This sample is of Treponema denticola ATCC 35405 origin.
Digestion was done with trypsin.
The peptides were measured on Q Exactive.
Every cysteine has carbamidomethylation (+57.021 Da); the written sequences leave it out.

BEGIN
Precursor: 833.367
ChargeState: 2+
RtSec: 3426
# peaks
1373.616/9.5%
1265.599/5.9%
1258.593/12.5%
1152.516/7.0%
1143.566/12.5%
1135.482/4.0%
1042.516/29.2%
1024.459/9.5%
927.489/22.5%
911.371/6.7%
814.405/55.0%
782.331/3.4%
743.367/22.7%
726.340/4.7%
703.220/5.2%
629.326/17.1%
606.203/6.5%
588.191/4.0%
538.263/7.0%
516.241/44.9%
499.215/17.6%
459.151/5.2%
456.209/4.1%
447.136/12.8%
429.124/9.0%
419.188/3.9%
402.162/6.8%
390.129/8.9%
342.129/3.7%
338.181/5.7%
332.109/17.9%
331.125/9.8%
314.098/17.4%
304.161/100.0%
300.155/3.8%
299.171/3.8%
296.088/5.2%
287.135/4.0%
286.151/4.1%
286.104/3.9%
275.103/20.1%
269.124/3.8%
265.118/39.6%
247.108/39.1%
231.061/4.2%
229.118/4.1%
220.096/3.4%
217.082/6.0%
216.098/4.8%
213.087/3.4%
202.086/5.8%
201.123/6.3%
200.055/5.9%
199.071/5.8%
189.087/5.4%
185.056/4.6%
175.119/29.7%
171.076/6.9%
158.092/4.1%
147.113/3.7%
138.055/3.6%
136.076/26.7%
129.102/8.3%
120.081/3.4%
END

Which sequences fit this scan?
- EYDDTDIANLPDER, 0.99

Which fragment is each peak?
136.076: Imm-Y, 158.092: y1-NH3, 175.119: y1, 189.087: internal DT-CO, 199.071: internal DT-H2O, 201.123: internal DI-CO, 213.087: internal PD, 217.082: internal DT, 229.118: internal DI, 231.061: internal DD, 265.118: a2, 275.103: b2-H2O, 286.151: y2-H2O, 287.135: y2-NH3, 299.171: internal IAN, 300.155: internal DIA, 304.161: y2, 314.098: internal DDT-H2O, 332.109: internal DDT, 342.129: internal PDE, 390.129: b3-H2O, 402.162: y3-NH3, 419.188: y3, 447.136: internal DDTD, 499.215: y4-NH3, 516.241: y4, 606.203: b5-H2O, 629.326: y5, 726.340: y6-NH3, 743.367: y6, 814.405: y7, 927.489: y8, 1042.516: y9, 1143.566: y10, 1258.593: y11, 1373.616: y12